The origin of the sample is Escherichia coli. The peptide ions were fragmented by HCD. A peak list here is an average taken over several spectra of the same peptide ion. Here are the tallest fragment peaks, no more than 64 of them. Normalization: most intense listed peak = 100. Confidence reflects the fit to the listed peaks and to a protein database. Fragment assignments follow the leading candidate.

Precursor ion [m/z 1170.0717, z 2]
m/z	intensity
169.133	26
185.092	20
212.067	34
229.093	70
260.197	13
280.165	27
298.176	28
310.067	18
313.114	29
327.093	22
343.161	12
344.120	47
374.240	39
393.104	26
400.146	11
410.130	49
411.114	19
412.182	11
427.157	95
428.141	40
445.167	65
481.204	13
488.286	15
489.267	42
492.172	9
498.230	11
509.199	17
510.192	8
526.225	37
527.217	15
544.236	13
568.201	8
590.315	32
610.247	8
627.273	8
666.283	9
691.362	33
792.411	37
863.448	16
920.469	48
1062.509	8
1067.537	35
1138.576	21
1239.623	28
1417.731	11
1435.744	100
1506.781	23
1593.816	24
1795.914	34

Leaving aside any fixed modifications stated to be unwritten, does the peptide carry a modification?
Yes. Modification(s): deamidation on N20.

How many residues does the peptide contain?
It contains 23 residues.

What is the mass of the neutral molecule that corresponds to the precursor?
The neutral mass is 2338.129 Da, from (m/z − 1.00728) × 2.

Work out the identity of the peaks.
mz,ion
260.197,y2 +IK
374.240,y3 +N
489.267,y4 +N(deam)
590.315,y5 +T
691.362,y6 +T
792.411,y7 +T
863.448,y8 +A
920.469,y9 +G
1067.537,y10 +F
1138.576,y11 +A
1239.623,y12 +T
1435.744,y14 +PV
1506.781,y15 +A
1593.816,y16 +S
1795.914,y18 +TT
229.093,b2 +NN
344.120,b3 +D
445.167,b4 +T
544.236,b5 +V
1417.731,y14-H2O
212.067,b2-NH3
327.093,b3-NH3
427.157,b4-H2O
428.141,b4-NH3
526.225,b5-H2O
627.273,b6-H2O
280.165,internal PVT-H2O
298.176,internal PVT
343.161,internal N(deam)NI

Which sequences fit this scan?
1. NNDTVTTSAPVTAFGATTTN(deam)NIK	90%
2. NNDTVTTSAPVTAFGATTTNN(deam)IK	10%

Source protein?
Flagellin (fliC, P04949), residues 177 to 199.

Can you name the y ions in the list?
y2, y3, y4, y5, y6, y7, y8, y9, y10, y11, y12, y14, y15, y16 and y18.

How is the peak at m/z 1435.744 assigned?
The signal at m/z 1435.744 is annotated y14: the last 14 residues (PVTAFGATTTNNIK), charge 1+.